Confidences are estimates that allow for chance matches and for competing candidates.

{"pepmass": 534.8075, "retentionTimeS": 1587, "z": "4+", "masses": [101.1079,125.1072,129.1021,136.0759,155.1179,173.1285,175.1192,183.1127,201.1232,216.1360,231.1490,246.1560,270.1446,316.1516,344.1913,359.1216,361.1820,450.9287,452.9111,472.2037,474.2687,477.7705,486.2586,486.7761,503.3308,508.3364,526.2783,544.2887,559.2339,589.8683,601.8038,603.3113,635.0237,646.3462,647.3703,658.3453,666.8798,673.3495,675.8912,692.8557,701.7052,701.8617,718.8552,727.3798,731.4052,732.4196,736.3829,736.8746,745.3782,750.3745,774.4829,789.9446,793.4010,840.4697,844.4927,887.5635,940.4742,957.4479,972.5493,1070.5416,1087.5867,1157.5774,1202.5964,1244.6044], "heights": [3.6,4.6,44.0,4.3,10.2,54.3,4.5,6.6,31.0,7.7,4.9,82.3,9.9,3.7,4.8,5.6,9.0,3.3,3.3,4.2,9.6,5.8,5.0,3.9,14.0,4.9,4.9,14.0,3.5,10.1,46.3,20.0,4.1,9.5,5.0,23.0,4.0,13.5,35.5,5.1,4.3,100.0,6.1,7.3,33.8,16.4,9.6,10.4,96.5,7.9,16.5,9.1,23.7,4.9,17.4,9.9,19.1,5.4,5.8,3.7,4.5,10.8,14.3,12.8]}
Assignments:
503.3308	y4
774.4829	y7
887.5635	y8
508.3364	y9++
589.8683	y10++
647.3703	y11++
675.8912	y12++
450.9287	y12+++
732.4196	y13++
789.9446	y14++
840.4697	y15++
216.1360	b2
344.1913	b3
673.3495	b6
129.1021	y1-H2O
666.8798	y12-H2O++
940.4742	b9-H2O
101.1079	Imm-K
136.0759	Imm-Y
Peptide: SKQLTDIGDYKITGLSIRK
How sure: 99%
Modifications: none | Formula: C94H162N26O30 | Theoretical neutral mass: 2135.1950 Da | Error: +2.7 ppm | Intensity explained: 23% | Source protein: DUF4340 domain-containing protein (Amuc_0006, B2UL64) | Residues: 364-382 | Taxon: Akkermansia muciniphila | Precursor neutral mass: 2135.201 Da
Apparently also in the isolation window: LSSIDDQIKEIDAR/3 at m/z 534.95, with y1 175.1192, b2 201.1232, y2 246.1560, y3 361.1820, y4 474.2687, y5 603.3113, y6 731.4052, y7 844.4927, y8 972.5493, y10 1202.5964

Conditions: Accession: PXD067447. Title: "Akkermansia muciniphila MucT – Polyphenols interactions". Sample species: Akkermansia muciniphila ATCC BAA-835. Recorded for this sample: strain: MucT (ATCC BAA-835); material: cells; medium: basal medium; treatment: vehicle control; time: 21 h. The digestion used trypsin. The mass spectrometer used was Orbitrap Exploris 480, with HCD as the fragmentation method.